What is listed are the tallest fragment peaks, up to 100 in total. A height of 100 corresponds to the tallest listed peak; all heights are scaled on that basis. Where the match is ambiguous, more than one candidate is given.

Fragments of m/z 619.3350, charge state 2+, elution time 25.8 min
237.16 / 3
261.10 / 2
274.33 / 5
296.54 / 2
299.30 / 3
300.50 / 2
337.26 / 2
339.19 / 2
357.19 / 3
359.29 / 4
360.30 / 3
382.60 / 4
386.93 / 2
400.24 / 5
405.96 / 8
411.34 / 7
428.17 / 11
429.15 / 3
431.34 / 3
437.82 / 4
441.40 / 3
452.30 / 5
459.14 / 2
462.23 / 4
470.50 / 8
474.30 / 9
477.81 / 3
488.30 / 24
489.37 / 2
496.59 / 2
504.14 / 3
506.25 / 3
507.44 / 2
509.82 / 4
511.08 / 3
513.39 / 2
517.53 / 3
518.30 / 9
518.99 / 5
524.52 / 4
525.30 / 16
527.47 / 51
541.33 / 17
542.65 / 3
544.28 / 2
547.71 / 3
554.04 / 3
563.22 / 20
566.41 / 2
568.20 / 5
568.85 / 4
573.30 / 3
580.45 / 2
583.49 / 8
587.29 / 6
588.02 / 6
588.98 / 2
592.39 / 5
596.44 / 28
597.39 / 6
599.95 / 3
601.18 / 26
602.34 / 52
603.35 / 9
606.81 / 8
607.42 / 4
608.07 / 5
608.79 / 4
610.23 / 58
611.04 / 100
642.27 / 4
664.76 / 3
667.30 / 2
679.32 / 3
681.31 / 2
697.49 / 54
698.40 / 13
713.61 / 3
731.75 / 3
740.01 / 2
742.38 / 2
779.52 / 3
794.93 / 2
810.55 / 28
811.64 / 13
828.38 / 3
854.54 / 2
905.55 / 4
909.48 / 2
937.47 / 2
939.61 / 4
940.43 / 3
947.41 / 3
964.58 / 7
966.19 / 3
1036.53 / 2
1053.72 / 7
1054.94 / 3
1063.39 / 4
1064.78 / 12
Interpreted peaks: 274.33: y2 | 525.30: y4 | 596.44: y5 | 697.49: y6 | 810.55: y7 | 405.96: y7++ | 939.61: y8 | 1053.72: y9 | 527.47: y9++ | 563.22: y10++ | 299.30: b3 | 428.17: b4 | 541.33: b5 | 964.58: b9 | 610.23: prec-H2O++ | 429.15: b4 isotope | 597.39: y5 isotope | 698.40: y6 isotope | 811.64: y7 isotope | 940.43: y8 isotope
First choice: IANELTANHVR
ID confidence: 0.99
Other possibilities: -
Modified residues: none; Elemental formula: C52H88N18O17; Mass error: -1.6 ppm; Protein match: Threonine--tRNA ligase (thrS, A0A1M6AUL9); Location: 523-533; Observed mass: 1236.655 Da

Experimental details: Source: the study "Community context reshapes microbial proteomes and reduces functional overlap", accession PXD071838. The proteins underwent trypsin digestion. Fragmentation was done with CID. The fragment scans are low resolution (about ±0.5 m/z).